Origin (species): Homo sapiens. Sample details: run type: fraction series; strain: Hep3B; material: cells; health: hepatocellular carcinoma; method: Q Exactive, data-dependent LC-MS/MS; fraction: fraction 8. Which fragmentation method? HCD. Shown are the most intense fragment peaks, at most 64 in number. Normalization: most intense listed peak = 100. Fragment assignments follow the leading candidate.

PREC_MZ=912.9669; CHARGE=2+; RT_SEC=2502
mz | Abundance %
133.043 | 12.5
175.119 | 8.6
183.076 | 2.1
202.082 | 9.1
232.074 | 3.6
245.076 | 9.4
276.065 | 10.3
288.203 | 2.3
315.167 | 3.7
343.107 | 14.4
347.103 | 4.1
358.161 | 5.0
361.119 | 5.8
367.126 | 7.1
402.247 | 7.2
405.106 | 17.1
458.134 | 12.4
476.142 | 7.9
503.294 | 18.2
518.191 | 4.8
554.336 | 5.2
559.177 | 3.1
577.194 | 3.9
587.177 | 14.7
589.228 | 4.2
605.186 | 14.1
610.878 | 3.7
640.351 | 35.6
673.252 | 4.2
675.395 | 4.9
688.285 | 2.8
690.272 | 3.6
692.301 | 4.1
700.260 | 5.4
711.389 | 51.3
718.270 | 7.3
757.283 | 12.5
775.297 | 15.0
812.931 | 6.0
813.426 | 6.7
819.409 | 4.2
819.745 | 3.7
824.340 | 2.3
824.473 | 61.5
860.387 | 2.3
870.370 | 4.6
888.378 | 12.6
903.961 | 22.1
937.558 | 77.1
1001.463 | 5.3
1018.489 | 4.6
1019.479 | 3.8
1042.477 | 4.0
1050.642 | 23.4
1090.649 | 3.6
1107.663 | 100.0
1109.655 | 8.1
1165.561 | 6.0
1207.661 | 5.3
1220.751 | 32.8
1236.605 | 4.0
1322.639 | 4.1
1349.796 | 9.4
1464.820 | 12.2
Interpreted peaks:
133.04	immonium C(cam)
175.12	y1
183.08	b2-H2O
232.07	AC(cam) internal
245.08	DE internal
276.07	C(cam)D internal
288.20	y2
343.11	b3-H2O
347.10	AC(cam)D internal
358.16	DEL internal
361.12	b3
402.25	y3
405.11	C(cam)DE internal
458.13	b4-H2O
476.14	b4
503.29	y4
518.19	C(cam)DEL internal
554.34	y10(2+)
577.19	a5
587.18	b5-H2O
605.19	b5
610.88	y11(2+)
640.35	y5
675.40	y12(2+)
690.27	a6
700.26	b6-H2O
711.39	y6
718.27	b6
757.28	b7-H2O
775.30	b7
812.93	y14(2+)
813.43	y14(2+)+i
824.47	y7
860.39	a8
870.37	b8-H2O
888.38	b8
903.96	precursor-H2O(2+)
937.56	y8
1001.46	b9
1050.64	y9
1107.66	y10
1220.75	y11
1322.64	b12
1349.80	y12
1464.82	y13
Proposed peptide: EAC(cam)DELGIILAHTNLR
Probability: 99%
Modifications: carbamidomethylation on C3; Calculated monoisotopic mass: 1823.9200 Da; Precursor error: -0.4 ppm; Intensity explained: 89%; Bond coverage: 14 of 15; Source protein: Bifunctional purine biosynthesis protein ATIC (ATIC, P31939); Species: Homo sapiens; Observed mass: 1823.919 Da; Order taken from the database: E1-A2